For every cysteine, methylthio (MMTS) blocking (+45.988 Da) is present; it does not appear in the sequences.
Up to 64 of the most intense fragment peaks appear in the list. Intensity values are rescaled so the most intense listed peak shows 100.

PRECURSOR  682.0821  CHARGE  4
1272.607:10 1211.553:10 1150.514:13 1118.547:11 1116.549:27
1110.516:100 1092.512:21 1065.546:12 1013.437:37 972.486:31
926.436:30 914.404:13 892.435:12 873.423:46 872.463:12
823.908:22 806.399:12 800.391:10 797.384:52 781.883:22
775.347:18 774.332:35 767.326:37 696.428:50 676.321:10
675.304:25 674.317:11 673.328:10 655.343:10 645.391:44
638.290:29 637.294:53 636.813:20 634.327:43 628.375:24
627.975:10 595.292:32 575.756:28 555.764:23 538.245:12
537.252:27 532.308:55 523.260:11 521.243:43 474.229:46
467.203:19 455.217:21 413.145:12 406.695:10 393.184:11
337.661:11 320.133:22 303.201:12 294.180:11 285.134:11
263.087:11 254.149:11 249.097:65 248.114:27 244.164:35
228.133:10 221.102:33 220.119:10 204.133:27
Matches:
1) QHAFAHIESHLDKTPSEYIQW(diox)R (0.40)
2) another sequence or form (0.60)
Labelled peaks:
* 248.114 = b2-H2O
* 249.097 = b2-NH3
* 320.133 = b3-NH3
* 337.661 = b6-H2O++
* 393.184 = y2
* 467.203 = b4-NH3
* 521.243 = y3
* 523.260 = y12+++
* 537.252 = b5-H2O
* 538.245 = b5-NH3
* 555.764 = y8++
* 634.327 = y4
* 674.317 = b6-H2O
* 675.304 = b6-NH3
* 797.384 = y5
* 926.436 = y6
* 1092.512 = y8-H2O
* 1110.516 = y8
* 1211.553 = y9

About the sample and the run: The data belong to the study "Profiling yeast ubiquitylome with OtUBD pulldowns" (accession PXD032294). The sample was prepared from Saccharomyces cerevisiae. Conditions of this sample: material: whole cell lysate, affinity pulldown eluate; medium: YPD; time: mid-exponential phase. Enzyme used for proteolysis: trypsin. Source instrument: Q Exactive.